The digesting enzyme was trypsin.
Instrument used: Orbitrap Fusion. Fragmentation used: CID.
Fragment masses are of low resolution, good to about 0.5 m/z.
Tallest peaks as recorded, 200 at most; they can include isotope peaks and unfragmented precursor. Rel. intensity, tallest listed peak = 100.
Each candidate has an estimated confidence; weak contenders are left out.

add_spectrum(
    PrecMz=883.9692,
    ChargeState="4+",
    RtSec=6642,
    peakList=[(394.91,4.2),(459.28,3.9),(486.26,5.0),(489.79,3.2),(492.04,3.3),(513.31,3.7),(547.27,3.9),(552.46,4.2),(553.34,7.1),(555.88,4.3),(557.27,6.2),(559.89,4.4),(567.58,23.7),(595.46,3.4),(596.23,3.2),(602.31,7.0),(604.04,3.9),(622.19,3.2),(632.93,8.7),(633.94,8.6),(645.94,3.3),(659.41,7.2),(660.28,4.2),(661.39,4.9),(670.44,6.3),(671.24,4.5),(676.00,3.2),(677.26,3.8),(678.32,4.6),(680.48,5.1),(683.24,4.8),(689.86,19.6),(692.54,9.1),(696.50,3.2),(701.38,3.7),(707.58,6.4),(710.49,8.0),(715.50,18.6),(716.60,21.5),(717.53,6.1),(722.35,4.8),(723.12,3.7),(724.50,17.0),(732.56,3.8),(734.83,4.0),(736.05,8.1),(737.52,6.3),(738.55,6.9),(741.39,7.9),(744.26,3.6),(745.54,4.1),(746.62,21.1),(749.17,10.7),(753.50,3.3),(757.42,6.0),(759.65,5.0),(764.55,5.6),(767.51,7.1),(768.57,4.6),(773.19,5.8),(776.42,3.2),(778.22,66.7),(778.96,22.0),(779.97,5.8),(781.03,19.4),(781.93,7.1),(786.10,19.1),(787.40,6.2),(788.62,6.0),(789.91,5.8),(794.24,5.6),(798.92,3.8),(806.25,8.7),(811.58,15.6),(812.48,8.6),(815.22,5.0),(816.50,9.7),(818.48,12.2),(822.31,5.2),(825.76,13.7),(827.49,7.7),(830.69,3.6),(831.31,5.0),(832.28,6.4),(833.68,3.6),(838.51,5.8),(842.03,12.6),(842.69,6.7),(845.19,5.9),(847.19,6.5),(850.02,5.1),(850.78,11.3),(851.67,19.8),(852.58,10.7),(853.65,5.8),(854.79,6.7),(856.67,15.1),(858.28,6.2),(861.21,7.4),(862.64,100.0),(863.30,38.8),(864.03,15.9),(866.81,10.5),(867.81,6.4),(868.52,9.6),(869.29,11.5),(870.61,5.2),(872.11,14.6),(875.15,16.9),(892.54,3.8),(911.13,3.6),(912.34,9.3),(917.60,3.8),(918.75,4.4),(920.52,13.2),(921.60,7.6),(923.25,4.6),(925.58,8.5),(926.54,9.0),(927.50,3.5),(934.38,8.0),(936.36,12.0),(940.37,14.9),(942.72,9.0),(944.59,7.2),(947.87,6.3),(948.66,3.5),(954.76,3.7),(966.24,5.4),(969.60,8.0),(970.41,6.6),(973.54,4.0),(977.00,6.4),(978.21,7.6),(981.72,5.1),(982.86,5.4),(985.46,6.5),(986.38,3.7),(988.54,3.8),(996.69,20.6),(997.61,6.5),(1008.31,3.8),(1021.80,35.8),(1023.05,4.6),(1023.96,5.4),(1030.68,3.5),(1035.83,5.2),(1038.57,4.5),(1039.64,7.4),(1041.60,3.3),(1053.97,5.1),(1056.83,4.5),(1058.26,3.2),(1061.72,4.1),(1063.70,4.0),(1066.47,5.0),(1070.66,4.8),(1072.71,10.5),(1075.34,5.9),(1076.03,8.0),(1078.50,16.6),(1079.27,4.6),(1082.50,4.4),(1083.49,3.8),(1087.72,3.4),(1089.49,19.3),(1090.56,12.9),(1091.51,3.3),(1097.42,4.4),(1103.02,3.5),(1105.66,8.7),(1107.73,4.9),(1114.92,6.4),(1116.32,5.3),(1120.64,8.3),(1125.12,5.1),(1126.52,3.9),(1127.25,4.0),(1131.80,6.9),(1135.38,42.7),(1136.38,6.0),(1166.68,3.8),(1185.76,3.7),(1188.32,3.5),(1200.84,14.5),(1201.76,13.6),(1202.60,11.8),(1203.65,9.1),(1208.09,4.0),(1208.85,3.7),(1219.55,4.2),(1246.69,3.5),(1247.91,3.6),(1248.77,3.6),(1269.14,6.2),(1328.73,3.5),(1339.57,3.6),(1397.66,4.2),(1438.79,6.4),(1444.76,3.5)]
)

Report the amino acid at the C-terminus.
Residue: arginine (R).

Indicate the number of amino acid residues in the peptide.
Its length is 31 residues.

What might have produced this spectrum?
(+229.16)-AQGAPSPSAHMNLSALAEGQTVLK(+229.16)PEGGEAR (confidence 0.99)

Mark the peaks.
y20++ 1135.38 | y18++ 1021.80 | b10++ 567.58 | b13++ 746.62 | b9+ 996.69 | b12++ 689.86 | y13++ 786.10 | y7+ 715.50 | y30+++ or y19++ 1078.50 | b24+++ 940.37 | y21++ 1200.84 | b15++ 825.76 | y8+ 1072.71 | b15-H2O++ 816.50 | y16++ 942.72 | b11++ 632.93 | b8+ 925.58 | b6+ 741.39 | b9+ isotope 997.61 | b4+ 557.27 | b7+ 838.51 | b3+ 486.26 | y9+ 1185.76